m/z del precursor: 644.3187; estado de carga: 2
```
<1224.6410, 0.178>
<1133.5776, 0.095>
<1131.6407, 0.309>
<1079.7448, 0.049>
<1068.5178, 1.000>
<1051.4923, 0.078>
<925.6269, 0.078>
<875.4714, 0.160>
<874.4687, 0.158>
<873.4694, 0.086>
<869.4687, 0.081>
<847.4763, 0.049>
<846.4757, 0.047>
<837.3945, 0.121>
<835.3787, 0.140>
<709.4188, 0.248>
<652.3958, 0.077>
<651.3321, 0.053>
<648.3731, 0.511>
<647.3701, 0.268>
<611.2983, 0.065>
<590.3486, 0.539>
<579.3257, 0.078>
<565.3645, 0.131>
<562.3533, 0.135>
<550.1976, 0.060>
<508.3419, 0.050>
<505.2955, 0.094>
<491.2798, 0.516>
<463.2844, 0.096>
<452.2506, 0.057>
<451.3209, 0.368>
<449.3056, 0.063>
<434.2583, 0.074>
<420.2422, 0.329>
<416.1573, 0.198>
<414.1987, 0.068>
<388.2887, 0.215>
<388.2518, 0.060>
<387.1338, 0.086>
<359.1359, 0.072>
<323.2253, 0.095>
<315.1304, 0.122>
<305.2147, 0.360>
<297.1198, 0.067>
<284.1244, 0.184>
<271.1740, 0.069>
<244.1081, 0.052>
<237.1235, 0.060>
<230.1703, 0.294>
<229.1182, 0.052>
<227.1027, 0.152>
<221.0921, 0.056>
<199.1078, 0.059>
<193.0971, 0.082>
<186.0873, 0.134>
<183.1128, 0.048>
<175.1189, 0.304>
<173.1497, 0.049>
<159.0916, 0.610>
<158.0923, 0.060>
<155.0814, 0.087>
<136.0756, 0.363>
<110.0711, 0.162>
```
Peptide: DGWGYGSNK[TMTpro]
Match confidence: 90%
Matched intensity: 23% | Source protein: Scaffold attachment factor B1 (Safb, D3YXK2) | Observed mass: 1286.623 Da | Residues whose order the peaks leave open: D1-W3
Labelled peaks: 136.0756: immonium Y, 159.0916: immonium W, 305.2147: cleaved tag, 359.1359: b3, 416.1573: b4, 451.3209: y1, 565.3645: y2, 652.3958: y3, 709.4188: y4

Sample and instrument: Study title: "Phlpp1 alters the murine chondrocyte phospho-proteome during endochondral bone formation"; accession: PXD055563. Taxonomy: Mus musculus. Conditions of this sample: material: chondrocytes; extract: total protein (unenriched); fraction: 08. The protease used was trypsin. Which instrument? Orbitrap Fusion Lumos.